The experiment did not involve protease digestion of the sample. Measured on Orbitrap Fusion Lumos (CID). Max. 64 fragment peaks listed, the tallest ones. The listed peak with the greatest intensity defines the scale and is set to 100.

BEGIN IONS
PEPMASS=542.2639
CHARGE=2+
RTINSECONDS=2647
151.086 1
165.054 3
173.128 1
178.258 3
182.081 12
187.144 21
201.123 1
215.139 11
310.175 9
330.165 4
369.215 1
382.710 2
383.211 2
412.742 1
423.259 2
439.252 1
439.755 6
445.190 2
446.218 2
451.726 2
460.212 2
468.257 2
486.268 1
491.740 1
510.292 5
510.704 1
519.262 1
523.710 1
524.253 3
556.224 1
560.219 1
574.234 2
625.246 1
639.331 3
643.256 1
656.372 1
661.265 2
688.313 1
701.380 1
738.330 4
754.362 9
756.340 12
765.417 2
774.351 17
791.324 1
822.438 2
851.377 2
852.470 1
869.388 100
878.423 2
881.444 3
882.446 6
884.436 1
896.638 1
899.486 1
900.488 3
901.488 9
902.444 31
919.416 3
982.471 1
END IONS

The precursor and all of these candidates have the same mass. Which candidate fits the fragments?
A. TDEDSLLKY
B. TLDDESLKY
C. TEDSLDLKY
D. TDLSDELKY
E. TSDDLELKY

B; TLDDESLKY. How many b and y ions match? 9 for A, 17 for B, 9 for C, 11 for D and 9 for E.

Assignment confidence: near certain, 99%
Fragment annotation: {"869.39": "y7", "902.44": "b8", "187.14": "a2", "774.35": "b7", "182.08": "y1", "756.34": "b7-H2O", "215.14": "b2", "310.18": "y2", "754.36": "y6", "510.29": "y4", "330.17": "b3", "639.33": "y5", "574.23": "b5", "451.73": "b8++", "445.19": "b4", "851.38": "y7-H2O", "423.26": "y3", "661.27": "b6", "556.22": "b5-H2O", "173.13": "internal SL-CO", "884.44": "b8-H2O", "643.26": "b6-H2O", "201.12": "internal SL", "491.74": "y8++", "982.47": "y8"}